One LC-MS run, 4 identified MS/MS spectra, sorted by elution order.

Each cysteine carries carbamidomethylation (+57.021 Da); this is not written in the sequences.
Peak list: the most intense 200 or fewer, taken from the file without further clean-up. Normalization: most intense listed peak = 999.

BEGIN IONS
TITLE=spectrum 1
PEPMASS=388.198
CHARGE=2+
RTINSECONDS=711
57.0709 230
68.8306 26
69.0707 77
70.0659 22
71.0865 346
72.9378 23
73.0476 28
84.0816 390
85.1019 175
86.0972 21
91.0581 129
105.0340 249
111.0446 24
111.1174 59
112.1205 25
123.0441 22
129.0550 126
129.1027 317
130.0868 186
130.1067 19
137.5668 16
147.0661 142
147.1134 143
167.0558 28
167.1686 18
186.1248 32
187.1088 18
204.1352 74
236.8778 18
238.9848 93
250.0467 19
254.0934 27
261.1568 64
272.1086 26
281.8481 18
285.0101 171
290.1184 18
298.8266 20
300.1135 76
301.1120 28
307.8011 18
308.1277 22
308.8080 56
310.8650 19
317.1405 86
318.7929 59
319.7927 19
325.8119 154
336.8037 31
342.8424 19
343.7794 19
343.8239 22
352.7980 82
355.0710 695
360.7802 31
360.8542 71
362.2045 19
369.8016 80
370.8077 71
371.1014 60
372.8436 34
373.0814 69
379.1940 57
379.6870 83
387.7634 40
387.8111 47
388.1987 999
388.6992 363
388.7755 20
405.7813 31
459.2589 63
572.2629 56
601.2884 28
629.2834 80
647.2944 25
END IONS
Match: CRPTGGK
Posterior probability: 99%
Mods: only the fixed ones
Formula: C30H54N12O10S
Intensity explained: 44%
Bonds covered: 5 of 6
Cleavage: one end was not made by the enzyme
Explained peaks:
m/z 70.0659: P immonium
m/z 84.0816: K-NH3 immonium
m/z 129.1027: y1-H2O
m/z 130.0868: y1-NH3
m/z 130.1067: y1-H2O iso1
m/z 147.1134: y1
m/z 186.1248: y2-H2O
m/z 187.1088: y2-NH3
m/z 204.1352: y2
m/z 261.1568: y3
m/z 300.1135: b2-NH3
m/z 317.1405: b2
m/z 362.2045: y4
m/z 379.1940: precursor-H2O(2+)
m/z 379.6870: precursor-NH3(2+)
m/z 388.1987: precursor(2+)
m/z 388.6992: precursor(2+) iso1
m/z 459.2589: y5
m/z 572.2629: b5
m/z 601.2884: a6
m/z 629.2834: b6

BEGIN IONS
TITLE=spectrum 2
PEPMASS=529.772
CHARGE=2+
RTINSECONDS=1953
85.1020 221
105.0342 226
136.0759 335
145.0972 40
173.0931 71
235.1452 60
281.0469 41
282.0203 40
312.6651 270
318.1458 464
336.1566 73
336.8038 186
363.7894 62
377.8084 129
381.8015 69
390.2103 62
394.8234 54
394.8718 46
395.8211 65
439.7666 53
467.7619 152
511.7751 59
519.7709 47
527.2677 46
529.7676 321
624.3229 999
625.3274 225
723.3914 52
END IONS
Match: ATYVPHSAGR
Posterior probability: 99%
Mods: none
Formula: C46H71N15O14
Intensity explained: 59%
Bonds covered: 5 of 9
Cleavage: one end was not made by the enzyme
Explained peaks:
m/z 136.0759: Y immonium
m/z 145.0972: a2
m/z 173.0931: b2
m/z 312.6651: y6(2+)
m/z 318.1458: b3-H2O
m/z 336.1566: b3
m/z 390.2103: y4
m/z 527.2677: y5
m/z 624.3229: y6
m/z 625.3274: y6 iso1
m/z 723.3914: y7

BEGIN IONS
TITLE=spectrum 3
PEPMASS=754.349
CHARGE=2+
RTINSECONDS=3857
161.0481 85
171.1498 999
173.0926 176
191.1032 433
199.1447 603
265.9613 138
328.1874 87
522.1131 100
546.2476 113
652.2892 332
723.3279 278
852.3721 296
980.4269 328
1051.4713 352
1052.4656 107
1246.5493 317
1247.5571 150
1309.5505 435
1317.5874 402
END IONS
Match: VVEEAQEAPAAEATA with a sodium ion in place of a proton (+21.982 Da) (unlocalised)
Posterior probability: 90%
Explained peaks:
m/z 171.1498: a2
m/z 173.0926: y2-H2O
m/z 191.1032: y2
m/z 199.1447: b2
m/z 328.1874: b3
m/z 652.2892: y7
m/z 723.3279: y8
m/z 852.3721: y9
m/z 980.4269: y10
m/z 1051.4713: y11
m/z 1052.4656: y11 iso1
m/z 1246.5493: b12
m/z 1247.5571: b12 iso1
m/z 1309.5505: y13
m/z 1317.5874: b13

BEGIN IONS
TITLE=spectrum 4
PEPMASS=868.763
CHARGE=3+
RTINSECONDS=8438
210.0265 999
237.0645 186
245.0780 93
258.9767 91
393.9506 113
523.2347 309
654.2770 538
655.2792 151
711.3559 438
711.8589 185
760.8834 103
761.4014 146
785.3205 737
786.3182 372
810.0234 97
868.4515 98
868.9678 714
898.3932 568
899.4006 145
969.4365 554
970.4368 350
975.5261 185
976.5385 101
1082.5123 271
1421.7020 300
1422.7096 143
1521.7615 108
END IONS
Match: EAAGTHPIVVTTDEVLALMMTCSR picked at isotope +2
Posterior probability: 90%
Mods: only the fixed ones
Formula: C109H184N30O37S3
Intensity explained: 67%
Bonds covered: 8 of 23
Explained peaks:
m/z 245.0780: int DE
m/z 523.2347: y4
m/z 654.2770: y5
m/z 655.2792: y5 iso1
m/z 711.3559: b14(2+)
m/z 711.8589: b14(2+) iso1
m/z 760.8834: b15(2+)
m/z 785.3205: y6
m/z 786.3182: y6 iso1
m/z 898.3932: y7
m/z 899.4006: y7 iso1
m/z 969.4365: y8
m/z 970.4368: y8 iso1
m/z 975.5261: b10
m/z 1082.5123: y9
m/z 1421.7020: b14
m/z 1422.7096: b14 iso1

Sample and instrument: Species listed for the study: Leishmania tarentolae and Trypanosoma cruzi strain CL Brener. Proteins precipitated with ammonium acetate in methanol, trypsin digested, analysed by nanoLC-MS/MS on a Q Exactive Plus with EASY-nLC 1000. The sample was digested using trypsin.